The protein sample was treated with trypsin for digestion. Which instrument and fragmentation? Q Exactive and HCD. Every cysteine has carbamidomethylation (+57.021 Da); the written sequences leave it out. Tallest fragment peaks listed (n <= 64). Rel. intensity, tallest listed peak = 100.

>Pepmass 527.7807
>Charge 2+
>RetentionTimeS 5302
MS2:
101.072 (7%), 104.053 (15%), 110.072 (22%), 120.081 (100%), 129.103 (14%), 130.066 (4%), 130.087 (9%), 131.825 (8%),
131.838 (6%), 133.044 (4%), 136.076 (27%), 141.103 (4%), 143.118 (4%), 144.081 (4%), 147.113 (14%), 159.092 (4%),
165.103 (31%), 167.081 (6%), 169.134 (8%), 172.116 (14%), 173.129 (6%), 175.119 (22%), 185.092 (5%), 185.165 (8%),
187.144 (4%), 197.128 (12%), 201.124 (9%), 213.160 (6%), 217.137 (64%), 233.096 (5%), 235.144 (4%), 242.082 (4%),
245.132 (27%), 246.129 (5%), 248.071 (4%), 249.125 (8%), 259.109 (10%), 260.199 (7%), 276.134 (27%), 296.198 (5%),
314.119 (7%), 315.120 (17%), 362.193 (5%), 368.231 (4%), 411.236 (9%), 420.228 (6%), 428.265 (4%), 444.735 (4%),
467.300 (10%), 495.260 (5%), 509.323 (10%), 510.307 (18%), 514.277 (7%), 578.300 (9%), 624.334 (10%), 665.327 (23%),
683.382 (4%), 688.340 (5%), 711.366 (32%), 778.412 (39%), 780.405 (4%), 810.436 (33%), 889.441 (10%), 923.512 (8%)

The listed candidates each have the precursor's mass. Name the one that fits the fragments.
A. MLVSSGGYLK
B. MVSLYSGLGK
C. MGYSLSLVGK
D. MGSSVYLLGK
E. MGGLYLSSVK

A

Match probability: 90%
Fragment annotation:
104.05 immonium M
129.10 y1-H2O
130.09 y1-NH3
136.08 immonium Y
147.11 y1
217.14 a2
245.13 b2
260.20 y2
624.33 y6
711.37 y7
810.44 y8
923.51 y9